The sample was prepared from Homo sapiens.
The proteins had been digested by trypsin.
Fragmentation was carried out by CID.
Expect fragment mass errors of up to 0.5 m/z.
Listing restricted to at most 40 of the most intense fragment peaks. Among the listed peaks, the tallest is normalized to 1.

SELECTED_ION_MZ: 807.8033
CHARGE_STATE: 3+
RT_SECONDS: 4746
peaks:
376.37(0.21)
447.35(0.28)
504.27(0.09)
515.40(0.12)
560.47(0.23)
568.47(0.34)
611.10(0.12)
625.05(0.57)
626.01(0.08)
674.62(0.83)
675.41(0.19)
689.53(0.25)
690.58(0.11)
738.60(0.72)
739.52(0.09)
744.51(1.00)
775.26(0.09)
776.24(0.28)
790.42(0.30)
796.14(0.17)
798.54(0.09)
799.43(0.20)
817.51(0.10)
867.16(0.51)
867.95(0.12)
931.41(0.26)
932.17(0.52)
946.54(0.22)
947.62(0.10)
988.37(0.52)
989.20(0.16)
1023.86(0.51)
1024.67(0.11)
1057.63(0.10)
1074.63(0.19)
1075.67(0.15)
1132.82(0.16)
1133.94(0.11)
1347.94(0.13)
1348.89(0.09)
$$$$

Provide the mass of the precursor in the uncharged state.
Applying (m/z − 1.00728) × 3 yields 2420.388 Da.

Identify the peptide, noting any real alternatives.
[+229.1629]-K[+229.1629]YQEQLVQEQELAK[+229.1629] (high)

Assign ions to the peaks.
376.37 -> y1; 447.35 -> y2; 560.47 -> y3; 689.53 -> y4; 817.51 -> y5; 946.54 -> y6; 1074.63 -> y7; 504.27 -> b4++; 568.47 -> b5++; 625.05 -> b6++; 1347.94 -> b7; 674.62 -> b7++; 738.60 -> b8++; 867.16 -> b10++; 931.41 -> b11++; 988.37 -> b12++; 1023.86 -> b13++; 1057.63 -> y7-NH3; 690.58 -> y4 isotope; 947.62 -> y6 isotope; 1075.67 -> y7 isotope; 1348.89 -> b7 isotope